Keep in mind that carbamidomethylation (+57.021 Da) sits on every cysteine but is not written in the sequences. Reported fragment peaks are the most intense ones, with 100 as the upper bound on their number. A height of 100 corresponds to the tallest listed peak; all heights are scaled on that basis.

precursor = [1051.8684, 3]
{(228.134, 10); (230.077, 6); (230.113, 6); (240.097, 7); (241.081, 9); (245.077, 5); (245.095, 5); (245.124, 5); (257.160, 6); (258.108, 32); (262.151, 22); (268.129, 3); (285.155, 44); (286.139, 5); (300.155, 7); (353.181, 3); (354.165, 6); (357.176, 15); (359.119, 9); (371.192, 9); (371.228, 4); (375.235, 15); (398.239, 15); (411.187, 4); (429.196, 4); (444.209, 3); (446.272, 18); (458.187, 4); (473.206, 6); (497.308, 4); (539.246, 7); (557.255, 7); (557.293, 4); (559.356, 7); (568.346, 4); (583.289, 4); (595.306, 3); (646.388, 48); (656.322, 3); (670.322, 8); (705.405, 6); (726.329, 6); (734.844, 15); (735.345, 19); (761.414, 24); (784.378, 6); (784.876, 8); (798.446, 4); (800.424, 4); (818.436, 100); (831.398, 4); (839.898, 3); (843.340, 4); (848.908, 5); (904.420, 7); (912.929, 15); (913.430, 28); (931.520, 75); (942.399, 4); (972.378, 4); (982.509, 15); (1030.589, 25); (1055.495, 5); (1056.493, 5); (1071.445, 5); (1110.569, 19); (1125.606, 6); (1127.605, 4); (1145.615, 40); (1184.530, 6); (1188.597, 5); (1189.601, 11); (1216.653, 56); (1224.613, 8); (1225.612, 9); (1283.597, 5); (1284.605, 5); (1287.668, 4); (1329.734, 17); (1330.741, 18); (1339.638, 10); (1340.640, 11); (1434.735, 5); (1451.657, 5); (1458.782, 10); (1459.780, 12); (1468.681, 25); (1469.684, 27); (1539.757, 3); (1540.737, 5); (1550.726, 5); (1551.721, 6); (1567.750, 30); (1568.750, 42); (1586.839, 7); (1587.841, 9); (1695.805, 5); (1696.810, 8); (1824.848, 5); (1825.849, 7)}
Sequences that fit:
1. NAVIVAHNYQNDEVQEIADVIGDSLALSR (prob. 0.99)
Modified residues: none | Molecular formula: C135H217N39O48 | Theoretical neutral mass: 3152.5738 Da | Mass error: +3.0 ppm | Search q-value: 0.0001 | Protein's organism: Acetivibrio thermocellus | Measured neutral mass: 3152.583 Da | Order taken from the database: N1-V3, N8-Y9, S28-R29
Peak labels:
y2+ +SR	262.151
y3+ +L	375.235
y4+ +A	446.272
y5+ +L	559.356
y6+ +S	646.388
y7+ +D	761.414
y8+ +G	818.436
y9+ +I	931.520
y10+ +V	1030.589
y11+ +D	1145.615
y12+ +A	1216.653
y13+ +I	1329.734
y14+ +E	1458.782
y15+ +Q	1586.839
b3+ +NAV	285.155
b4+ +I	398.239
b5+ +V	497.308
b6+ +A	568.346
b7+ +H	705.405
b9+ +NY	982.509
b10+ +Q	1110.569
b11+ +N	1224.613
b12+ +D	1339.638
b12++	670.322
b13+ +E	1468.681
b13++	734.844
b14+ +V	1567.750
b14++	784.378
b15+ +Q	1695.805
b16+ +E	1824.848
b16++	912.929
y2-NH3+	245.124
y8-H2O+	800.424
y11-H2O+	1127.605
b3-NH3+	268.129
b13-NH3+	1451.657
b13-NH3++	726.329
b14-NH3+	1550.726
b15-NH3++	839.898
b16-NH3++	904.420
a3+	257.160
a14+	1539.757
int. VQ	228.134
int. ND	230.077
int. QE-CO	230.113
int. QE-H2O	240.097
int. DE	245.077
int. QE	258.108
int. ADV	286.139
int. IAD	300.155
int. QEI-H2O	353.181
int. EVQ	357.176
int. NDE	359.119
int. QEI	371.192
int. EIAD	429.196
int. NDEV	458.187
b13++ iso1	735.345
b14++ iso1	784.876
b16++ iso1	913.430
b11+ iso1	1225.612
y13+ iso1	1330.741
b12+ iso1	1340.640
y14+ iso1	1459.780
b13+ iso1	1469.684
b14-NH3+ iso1	1551.721
b14+ iso1	1568.750
y15+ iso1	1587.841
b15+ iso1	1696.810
b16+ iso1	1825.849

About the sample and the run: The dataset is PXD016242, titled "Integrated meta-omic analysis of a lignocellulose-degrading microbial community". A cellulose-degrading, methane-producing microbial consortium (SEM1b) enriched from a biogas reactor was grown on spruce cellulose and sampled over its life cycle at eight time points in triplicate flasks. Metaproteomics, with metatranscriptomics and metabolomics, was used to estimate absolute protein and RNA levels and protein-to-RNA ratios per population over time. Cells separated from substrate by centrifugation, bead-beating lysis, SDS-PAGE with each lane cut into 16 slices, in-gel trypsin digestion, C18 desalting; nanoLC-MS/MS on Q Exactive, 90 min gradient, data-dependent top-10, label-free quantification. The sample: organism: SEM1b microbial consortium (Ruminiclostridium thermocellum, Coprothermobacter proteolyticus, Methanothermobacter thermautotrophicus and others); material: cells from culture; medium: spruce cellulose medium; time: 13 h. Proteins were proteolysed with trypsin. Fragmentation was carried out by HCD, with Q Exactive as the instrument.